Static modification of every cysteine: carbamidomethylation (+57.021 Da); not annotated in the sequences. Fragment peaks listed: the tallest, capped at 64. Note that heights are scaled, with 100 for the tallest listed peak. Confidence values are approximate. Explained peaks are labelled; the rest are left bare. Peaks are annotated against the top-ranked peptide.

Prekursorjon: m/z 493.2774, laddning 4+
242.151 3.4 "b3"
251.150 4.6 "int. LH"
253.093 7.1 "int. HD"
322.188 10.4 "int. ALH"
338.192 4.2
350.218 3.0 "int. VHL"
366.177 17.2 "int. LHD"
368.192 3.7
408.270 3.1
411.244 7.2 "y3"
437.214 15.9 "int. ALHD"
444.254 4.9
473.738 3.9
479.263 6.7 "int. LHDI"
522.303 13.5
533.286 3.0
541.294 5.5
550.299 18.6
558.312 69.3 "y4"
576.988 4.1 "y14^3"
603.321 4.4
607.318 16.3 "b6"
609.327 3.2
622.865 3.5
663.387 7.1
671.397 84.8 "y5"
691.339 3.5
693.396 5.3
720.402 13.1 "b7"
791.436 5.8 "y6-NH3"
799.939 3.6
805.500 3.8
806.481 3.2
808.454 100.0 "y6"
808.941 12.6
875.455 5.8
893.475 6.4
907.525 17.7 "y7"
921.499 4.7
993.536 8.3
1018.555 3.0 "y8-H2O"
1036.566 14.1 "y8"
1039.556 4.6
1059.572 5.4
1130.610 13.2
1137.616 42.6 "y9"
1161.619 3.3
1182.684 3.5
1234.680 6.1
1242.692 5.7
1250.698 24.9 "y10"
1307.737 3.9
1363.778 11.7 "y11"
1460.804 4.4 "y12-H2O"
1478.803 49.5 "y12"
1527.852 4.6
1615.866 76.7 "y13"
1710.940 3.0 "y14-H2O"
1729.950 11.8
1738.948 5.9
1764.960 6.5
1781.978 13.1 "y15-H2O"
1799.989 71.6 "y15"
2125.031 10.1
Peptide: GLALHDILTEVHLFVHR, very strong
PTMs: none
Calculated monoisotopic mass: 1969.0898 Da
Mass error: -4.7 ppm
Intensity explained: 76%
Bonds covered: 13 of 16
Source protein: Replication factor C subunit 5 (Rfc5, Q9D0F6)
Residues: 273-289
Order not shown by the fragments: G1-L2, V15-R17

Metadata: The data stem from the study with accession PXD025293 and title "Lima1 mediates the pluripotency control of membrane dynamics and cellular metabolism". The biological material was derived from Mus musculus. Conditions of this sample: treatment: proximity-dependent biotinylation of Lima1 interactors; extract: anti-biotin antibody enrichment of biotinylated peptides. Protease for the digest: trypsin. Mass spectrometer used: timsTOF Pro. Processing: isotope clusters collapsed and converted to charge 1; other peaks left as measured.